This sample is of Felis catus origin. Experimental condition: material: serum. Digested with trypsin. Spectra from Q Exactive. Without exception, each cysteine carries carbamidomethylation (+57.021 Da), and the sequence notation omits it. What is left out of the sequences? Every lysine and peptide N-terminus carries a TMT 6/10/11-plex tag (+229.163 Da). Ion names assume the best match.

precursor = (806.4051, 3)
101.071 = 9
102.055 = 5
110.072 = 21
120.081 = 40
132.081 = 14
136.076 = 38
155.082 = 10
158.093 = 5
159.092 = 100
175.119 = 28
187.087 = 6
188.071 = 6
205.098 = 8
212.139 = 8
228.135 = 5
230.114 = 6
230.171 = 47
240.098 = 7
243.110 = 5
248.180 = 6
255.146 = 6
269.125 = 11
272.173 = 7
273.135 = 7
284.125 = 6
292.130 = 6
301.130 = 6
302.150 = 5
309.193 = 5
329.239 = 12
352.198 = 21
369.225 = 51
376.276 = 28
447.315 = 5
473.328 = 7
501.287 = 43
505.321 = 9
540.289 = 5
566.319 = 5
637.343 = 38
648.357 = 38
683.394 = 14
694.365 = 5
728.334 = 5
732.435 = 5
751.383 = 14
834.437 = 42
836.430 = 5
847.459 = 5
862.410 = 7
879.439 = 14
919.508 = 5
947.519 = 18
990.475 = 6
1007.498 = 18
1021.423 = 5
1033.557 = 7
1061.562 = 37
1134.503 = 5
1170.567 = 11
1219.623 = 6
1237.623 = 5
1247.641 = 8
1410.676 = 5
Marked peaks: 159.092 = immonium W, 369.225 = y3+, 230.171 = tag ion, 501.287 = b3+, 834.437 = b5+, 120.081 = immonium F, 648.357 = b4+, 136.076 = immonium Y, 637.343 = y6+, 1061.562 = b7+, 175.119 = y1+, 352.198 = y3-NH3+, 947.519 = b6+, 1007.498 = y9+, 879.439 = y8+, 751.383 = y7+, 329.239 = b1+, 1170.567 = y10+, 269.125 = NPG internal, 155.082 = PG internal, 101.071 = immonium Q, 1247.641 = b8+, 272.173 = y2+, 862.410 = y8-NH3+, 273.135 = NW-CO internal, 990.475 = y9-NH3+, 255.146 = y2-NH3+, 292.130 = YQ internal, 301.130 = NW internal, 158.093 = y1-NH3+, 228.135 = IN internal, 540.289 = y5+, 243.110 = QN internal
Interpretation: VGDFWINWYQQNPGNPPR
Certainty: near certain, 99%
Calculated mass: 2416.1916 Da | Precursor error: +0.8 ppm | Explained intensity: 75% | Protein: Ig-like domain-containing protein (A0ABI7XR15) | Organism: Felis catus | Order not fixed by the main ion series: G2-D3, G14-N15